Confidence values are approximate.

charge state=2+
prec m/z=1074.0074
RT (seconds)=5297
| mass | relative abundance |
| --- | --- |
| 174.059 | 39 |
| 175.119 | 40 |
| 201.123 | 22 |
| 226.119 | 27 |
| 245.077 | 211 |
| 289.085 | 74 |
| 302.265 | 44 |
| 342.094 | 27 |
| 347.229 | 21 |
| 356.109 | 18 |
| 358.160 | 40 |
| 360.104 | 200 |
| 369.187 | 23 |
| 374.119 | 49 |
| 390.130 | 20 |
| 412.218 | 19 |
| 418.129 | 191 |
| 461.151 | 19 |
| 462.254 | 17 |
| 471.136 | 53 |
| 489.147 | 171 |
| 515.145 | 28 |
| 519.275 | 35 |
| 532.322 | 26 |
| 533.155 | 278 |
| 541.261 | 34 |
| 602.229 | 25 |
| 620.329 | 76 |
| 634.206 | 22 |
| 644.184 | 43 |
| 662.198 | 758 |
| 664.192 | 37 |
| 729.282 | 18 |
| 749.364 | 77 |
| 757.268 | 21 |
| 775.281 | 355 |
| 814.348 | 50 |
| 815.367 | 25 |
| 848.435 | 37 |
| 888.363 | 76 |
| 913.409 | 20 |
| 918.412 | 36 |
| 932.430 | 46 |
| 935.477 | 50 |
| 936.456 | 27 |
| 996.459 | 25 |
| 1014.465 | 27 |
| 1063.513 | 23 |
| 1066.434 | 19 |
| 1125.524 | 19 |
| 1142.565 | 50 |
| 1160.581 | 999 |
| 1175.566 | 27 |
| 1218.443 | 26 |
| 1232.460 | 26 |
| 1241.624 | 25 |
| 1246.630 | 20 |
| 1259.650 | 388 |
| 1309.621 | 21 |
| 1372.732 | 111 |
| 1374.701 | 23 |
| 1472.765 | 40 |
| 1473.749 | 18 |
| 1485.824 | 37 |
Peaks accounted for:
- y3, 347.229
- y4, 462.254
- y5, 519.275
- y6, 620.329
- y7, 749.364
- y8, 848.435
- y9, 935.477
- y10, 1063.513
- y11, 1160.581
- y12, 1259.650
- y13, 1372.732
- y14, 1485.824
- b1, 174.059
- b2, 289.085
- b3, 418.129
- b4, 533.155
- b5, 662.198
- b6, 775.281
- b7, 888.363
- y11-H2O, 1142.565
- y12-H2O, 1241.624
- b4-H2O, 515.145
- b5-H2O, 644.184
- b6-H2O, 757.268
- a3, 390.130
- a5, 634.206
- internal TV, 201.123
- internal PQ, 226.119
- internal DE, 245.077
- internal DED-H2O, 342.094
- internal EDE-H2O, 356.109
- internal DEL, 358.160
- internal DED, 360.104
- internal EDE, 374.119
- internal VPQS, 412.218
- internal DEDE, 489.147
- internal PQSVE, 541.261
Top hit: (+42.01)-MDEDELIVPQSVETGDTVK
Estimated confidence: very high
Chemical formula: C90H147N21O37S | Theoretical neutral mass: 2145.9987 Da | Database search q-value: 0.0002 | From protein: Signal peptidase complex subunit 2 (Spc2, D8LDY7) | Protein positions: 1-19 | Observed mass: 2146.000 Da

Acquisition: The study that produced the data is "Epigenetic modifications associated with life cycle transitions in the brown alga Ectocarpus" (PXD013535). This one is from Ectocarpus siliculosus. Experimental condition: strain: Ec32; material: histones from isolated nuclei; extract: acid-extracted histones, SDS-PAGE gel band, protease digest. The proteins were cleaved with trypsin. Fragmentation by HCD; spectra measured on Q Exactive HF-X.